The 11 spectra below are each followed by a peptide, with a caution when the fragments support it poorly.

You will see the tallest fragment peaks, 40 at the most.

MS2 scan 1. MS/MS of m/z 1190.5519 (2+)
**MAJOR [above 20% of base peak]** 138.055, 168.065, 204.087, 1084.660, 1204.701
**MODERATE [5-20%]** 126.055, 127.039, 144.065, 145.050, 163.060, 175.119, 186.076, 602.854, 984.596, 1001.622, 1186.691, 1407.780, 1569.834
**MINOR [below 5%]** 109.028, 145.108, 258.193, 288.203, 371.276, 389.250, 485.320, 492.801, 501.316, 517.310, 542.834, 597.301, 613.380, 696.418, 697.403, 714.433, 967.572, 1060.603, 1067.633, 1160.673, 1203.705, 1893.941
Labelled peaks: HexNAc fragment (138.055) | HexNAc fragment (144.065) | tag ion (145.108) | HexNAc-2H2O (168.065) | y1+ (175.119) | HexNAc-H2O (186.076) | HexNAc (204.087) | b1+ (258.193) | y2+ (288.203) | b2+ (371.276) | y3+ (389.250) | b3+ (485.320) | Y0++ (501.316) | y4+ (517.310) | Y1++ (602.854) | b4+ (613.380) | b5-H2O+ (696.418) | b5-NH3+ (697.403) | b5+ (714.433) | Y0+ (1001.622) | Y1+ (1204.701) | Y2+ (1407.780) | Y3+ (1569.834) | Y5+ (1893.941)
Putative IDs:
- [iTRAQ4plex]-LLN[Glycan:HexNAc2Hex6]QTLR, good, 90%
Molecular formula: C93[13C]3H166N15[15N]O52
Share of listed intensity explained: 71%
Residues the ladder does not order: none

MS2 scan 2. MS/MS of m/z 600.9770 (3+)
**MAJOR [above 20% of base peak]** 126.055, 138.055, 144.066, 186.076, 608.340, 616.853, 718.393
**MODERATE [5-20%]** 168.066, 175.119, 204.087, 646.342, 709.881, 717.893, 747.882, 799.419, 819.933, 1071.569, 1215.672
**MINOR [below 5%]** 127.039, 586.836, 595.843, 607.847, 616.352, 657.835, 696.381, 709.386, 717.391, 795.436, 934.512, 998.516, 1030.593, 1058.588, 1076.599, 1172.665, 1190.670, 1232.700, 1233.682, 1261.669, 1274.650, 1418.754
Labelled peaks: no ion series assigned
Putative IDs: unassigned

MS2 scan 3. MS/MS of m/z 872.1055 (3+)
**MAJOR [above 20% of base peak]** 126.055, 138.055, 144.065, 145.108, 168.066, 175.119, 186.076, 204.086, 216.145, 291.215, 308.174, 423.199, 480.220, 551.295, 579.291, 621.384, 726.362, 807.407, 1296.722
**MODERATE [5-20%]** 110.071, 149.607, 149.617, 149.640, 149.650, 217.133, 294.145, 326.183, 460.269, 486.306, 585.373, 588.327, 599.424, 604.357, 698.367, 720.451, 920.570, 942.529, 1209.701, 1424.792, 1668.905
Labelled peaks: immonium H (110.071) | HexNAc fragment (138.055) | HexNAc fragment (144.065) | tag ion (145.108) | HexNAc-2H2O (168.066) | y1+ (175.119) | HexNAc-H2O (186.076) | HexNAc (204.086) | b1+ (216.145) | b3+ (460.269) | b4+ (588.327) | y5-NH3+ (604.357) | y5+ (621.384) | y6+ (720.451) | y8+ (920.570) | Y0++ (942.529) | y11+ (1209.701) | y12+ (1296.722) | y13+ (1424.792) | y15+ (1668.905)
Putative IDs:
- [iTRAQ4plex]-APFQSSTTSLVPVHLR plus O-linked sugar of composition HexNAc2Hex2 (+730.264 Da), site not determined, good, 90%

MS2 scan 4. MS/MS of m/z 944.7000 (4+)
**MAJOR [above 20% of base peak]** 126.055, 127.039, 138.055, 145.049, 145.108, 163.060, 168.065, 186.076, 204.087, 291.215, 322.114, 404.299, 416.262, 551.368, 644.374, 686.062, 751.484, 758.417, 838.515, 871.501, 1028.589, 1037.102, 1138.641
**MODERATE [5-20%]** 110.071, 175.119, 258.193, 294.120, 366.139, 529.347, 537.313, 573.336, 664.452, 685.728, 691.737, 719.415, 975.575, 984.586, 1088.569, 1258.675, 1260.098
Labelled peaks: immonium H (110.071) | HexNAc fragment (138.055) | tag ion (145.108) | HexNAc-2H2O (168.065) | HexNAc-H2O (186.076) | HexNAc (204.087) | b1+ (258.193) | y1+ (291.215) | HexHexNAc (366.139) | y2+ (404.299) | b3+ (416.262) | b4+ (529.347) | y3+ (551.368) | b5+ (644.374) | y4+ (664.452) | Y0+++ (691.737) | y5+ (751.484) | b6+ (758.417) | y6+ (838.515) | b7+ (871.501) | y7+ (975.575) | b8+ (984.586) | Y0++ (1037.102) | Y1++ (1138.641)
Putative IDs:
- [iTRAQ4plex]-LSALDNLLN[Glycan:HexNAc2Hex8]HSSIFLK[iTRAQ4plex], good, 90%
Molecular formula: C153[13C]6H263N25[15N]2O76
Share of listed intensity explained: 66%
Residues the ladder does not order: S2-A3

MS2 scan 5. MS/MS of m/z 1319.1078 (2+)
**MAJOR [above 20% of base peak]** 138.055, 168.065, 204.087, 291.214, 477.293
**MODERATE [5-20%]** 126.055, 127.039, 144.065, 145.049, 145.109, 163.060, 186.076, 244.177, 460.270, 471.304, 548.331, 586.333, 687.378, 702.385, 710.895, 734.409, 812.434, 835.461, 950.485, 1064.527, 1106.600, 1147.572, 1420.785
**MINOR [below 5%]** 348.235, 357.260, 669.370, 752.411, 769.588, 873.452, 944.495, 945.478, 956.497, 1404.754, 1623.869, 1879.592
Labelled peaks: HexNAc fragment (138.055) | HexNAc fragment (144.065) | tag ion (145.109) | HexNAc-2H2O (168.065) | HexNAc-H2O (186.076) | HexNAc (204.087) | b1+ (244.177) | y1+ (291.214) | b2+ (357.260) | y2-NH3+ (460.270) | b3+ (471.304) | y2+ (477.293) | y3+ (548.331) | b4+ (586.333) | b5-H2O+ (669.370) | b5+ (687.378) | Y0++ (710.895) | y4+ (734.409) | Y1++ (812.434) | y5+ (835.461) | b6+ (873.452) | b7+ (944.495) | y6+ (950.485) | y7+ (1064.527) | Y0+ (1420.785) | Y1+ (1623.869)
Putative IDs:
- [iTRAQ4plex]-VIN[Glycan:HexNAc2Hex5]DTWAWK[iTRAQ4plex], good, 90%
Molecular formula: C108[13C]6H177N17[15N]2O51
Share of listed intensity explained: 82%
Residues the ladder does not order: none

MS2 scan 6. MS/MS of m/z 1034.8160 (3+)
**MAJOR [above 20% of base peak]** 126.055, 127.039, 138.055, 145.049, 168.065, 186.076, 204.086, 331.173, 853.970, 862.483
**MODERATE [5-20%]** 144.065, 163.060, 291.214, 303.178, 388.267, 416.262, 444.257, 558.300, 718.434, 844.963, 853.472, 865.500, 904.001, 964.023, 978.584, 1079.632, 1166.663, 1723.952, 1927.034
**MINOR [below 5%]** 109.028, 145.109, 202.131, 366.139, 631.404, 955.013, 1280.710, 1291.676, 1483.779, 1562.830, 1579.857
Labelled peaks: HexNAc fragment (138.055) | HexNAc fragment (144.065) | tag ion (145.109) | HexNAc-2H2O (168.065) | HexNAc-H2O (186.076) | b1+ (202.131) | HexNAc (204.086) | y1+ (291.214) | a2+ (303.178) | b2+ (331.173) | HexHexNAc (366.139) | y2+ (388.267) | a3+ (416.262) | b3+ (444.257) | b4+ (558.300) | y4+ (631.404) | y5+ (718.434) | Y0++ (862.483) | y6+ (865.500) | Y1++ (964.023) | y7+ (978.584) | y8+ (1079.632) | y9+ (1166.663) | y10+ (1280.710) | Y0+ (1723.952) | Y1+ (1927.034)
Putative IDs:
- [iTRAQ4plex]-GELN[Glycan:HexNAc2Hex6]STLFSSRPK[iTRAQ4plex], good, 90%
Molecular formula: C122[13C]6H212N22[15N]2O63
Share of listed intensity explained: 71%
Residues the ladder does not order: S10-R11

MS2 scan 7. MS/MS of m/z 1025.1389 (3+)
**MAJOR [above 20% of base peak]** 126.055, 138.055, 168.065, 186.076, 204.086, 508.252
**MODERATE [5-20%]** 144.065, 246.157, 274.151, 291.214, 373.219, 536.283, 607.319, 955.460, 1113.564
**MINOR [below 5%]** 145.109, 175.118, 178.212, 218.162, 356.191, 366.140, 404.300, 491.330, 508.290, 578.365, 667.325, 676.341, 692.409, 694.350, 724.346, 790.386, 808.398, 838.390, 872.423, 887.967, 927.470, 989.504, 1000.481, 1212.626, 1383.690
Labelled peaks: HexNAc fragment (138.055) | HexNAc fragment (144.065) | tag ion (145.109) | HexNAc-2H2O (168.065) | HexNAc-H2O (186.076) | HexNAc (204.086) | a1+ (218.162) | b1+ (246.157) | y1+ (291.214) | HexHexNAc (366.140) | y2+ (404.300) | y3+ (491.330) | b3+ (508.252) | y4+ (578.365) | b4+ (607.319) | b5-H2O+ (676.341) | y5+ (692.409) | b5+ (694.350) | b6-H2O+ (790.386) | b6+ (808.398) | Y0++ (887.967) | a7+ (927.470) | b7+ (955.460) | Y1++ (989.504)
Putative IDs:
- [iTRAQ4plex]-TFDVSNFQN[Glycan:HexNAc4Hex3]SSIK[iTRAQ4plex], good, 90%
Molecular formula: C123[13C]6H205N23[15N]2O60
Share of listed intensity explained: 73%
Residues the ladder does not order: F2-D3

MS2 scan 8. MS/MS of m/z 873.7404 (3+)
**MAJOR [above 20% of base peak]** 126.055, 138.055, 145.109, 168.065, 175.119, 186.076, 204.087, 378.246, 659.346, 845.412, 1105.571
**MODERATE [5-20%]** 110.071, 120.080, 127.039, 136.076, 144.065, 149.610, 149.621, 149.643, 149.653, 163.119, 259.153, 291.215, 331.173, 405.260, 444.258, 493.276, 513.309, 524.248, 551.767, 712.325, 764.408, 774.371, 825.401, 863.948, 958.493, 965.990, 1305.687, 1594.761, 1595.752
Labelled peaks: no ion series assigned
Putative IDs: unknown

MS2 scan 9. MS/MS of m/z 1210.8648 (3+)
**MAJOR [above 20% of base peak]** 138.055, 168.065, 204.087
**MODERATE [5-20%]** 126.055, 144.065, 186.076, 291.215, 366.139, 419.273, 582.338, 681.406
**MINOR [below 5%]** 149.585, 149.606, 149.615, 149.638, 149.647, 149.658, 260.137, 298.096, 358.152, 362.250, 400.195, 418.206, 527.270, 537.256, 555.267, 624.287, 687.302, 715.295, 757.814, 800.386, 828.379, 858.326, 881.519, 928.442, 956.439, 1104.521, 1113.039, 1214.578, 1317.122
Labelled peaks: HexNAc fragment (138.055) | HexNAc fragment (144.065) | HexNAc-2H2O (168.065) | HexNAc-H2O (186.076) | HexNAc (204.087) | b1+ (260.137) | y1+ (291.215) | internal HC[Carbamidomethyl] (298.096) | b5++ (358.152) | y2+ (362.250) | HexHexNAc (366.139) | b3-H2O+ (400.195) | b3+ (418.206) | y3+ (419.273) | a4+ (527.270) | b4-H2O+ (537.256) | b4+ (555.267) | y4+ (582.338) | y5+ (681.406) | a5+ (687.302) | b5+ (715.295) | a6+ (800.386) | b6+ (828.379) | y7+ (881.519) | a7+ (928.442) | b7+ (956.439) | Y0++ (1113.039) | Y1++ (1214.578)
Putative IDs:
- [iTRAQ4plex]-DGTHC[Carbamidomethyl]LQC[Carbamidomethyl]NNSLVYGAK[iTRAQ4plex] with an N-glycan of about 1404 Da, composition not settled, taking the precursor as the M+2 isotope peak, good, 90%

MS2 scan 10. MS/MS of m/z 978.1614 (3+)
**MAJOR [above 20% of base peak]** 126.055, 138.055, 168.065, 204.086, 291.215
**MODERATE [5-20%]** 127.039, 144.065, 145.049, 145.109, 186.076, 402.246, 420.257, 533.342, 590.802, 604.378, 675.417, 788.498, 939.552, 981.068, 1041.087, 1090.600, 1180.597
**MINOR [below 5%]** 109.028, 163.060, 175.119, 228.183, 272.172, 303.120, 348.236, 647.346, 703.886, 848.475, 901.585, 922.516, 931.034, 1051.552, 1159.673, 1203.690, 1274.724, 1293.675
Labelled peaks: HexNAc fragment (138.055) | HexNAc fragment (144.065) | tag ion (145.109) | HexNAc-2H2O (168.065) | HexNAc-H2O (186.076) | HexNAc (204.086) | y1+ (291.215) | y2-H2O+ (402.246) | y2+ (420.257) | y3+ (533.342) | y4+ (604.378) | y5+ (675.417) | y6+ (788.498) | b5+ (848.475) | y7+ (901.585) | Y0++ (939.552) | Y1++ (1041.087) | b7+ (1090.600) | y9+ (1159.673) | b8+ (1203.690) | b9+ (1274.724)
Putative IDs:
- [iTRAQ4plex]-N[Glycan:HexNAc2Hex4]STK[iTRAQ4plex]EEILAALEK[iTRAQ4plex], good, 90%
Molecular formula: C114[13C]9H210N21[15N]3O56
Share of listed intensity explained: 74%
Residues the ladder does not order: N1-K4

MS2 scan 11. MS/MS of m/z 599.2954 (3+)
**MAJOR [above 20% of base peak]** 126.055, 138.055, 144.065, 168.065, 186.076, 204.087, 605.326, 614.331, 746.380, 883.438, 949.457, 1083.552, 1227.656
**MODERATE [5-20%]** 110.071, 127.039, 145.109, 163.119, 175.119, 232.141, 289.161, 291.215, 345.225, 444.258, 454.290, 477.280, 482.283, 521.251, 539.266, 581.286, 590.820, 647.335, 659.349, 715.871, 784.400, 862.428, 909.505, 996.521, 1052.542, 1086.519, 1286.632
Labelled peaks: immonium H (110.071) | HexNAc fragment (138.055) | HexNAc fragment (144.065) | tag ion (145.109) | HexNAc-2H2O (168.065) | y1+ (175.119) | HexNAc-H2O (186.076) | HexNAc (204.087) | b1+ (232.141) | b2+ (345.225) | y4+ (444.258) | a3+ (454.290) | b3+ (482.283) | Y0++ (614.331) | y6+ (659.349) | Y1++ (715.871) | y7+ (746.380) | b6+ (784.400) | y8+ (883.438) | y9+ (996.521) | Y0+ (1227.656)
Putative IDs:
- [iTRAQ4plex]-SLHSTNPTAR + O-linked sugar of composition HexNAc2Hex1 (+568.212 Da) (site open), good, 90%

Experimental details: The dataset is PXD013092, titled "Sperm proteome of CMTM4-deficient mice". Organism(s): Mus musculus. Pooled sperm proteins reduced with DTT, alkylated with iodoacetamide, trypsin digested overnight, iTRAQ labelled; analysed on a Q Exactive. Sample conditions: material: sperm; itraq mix: Cmtm4 knockout and wild type. Proteolysis: trypsin. Data acquired on Q Exactive.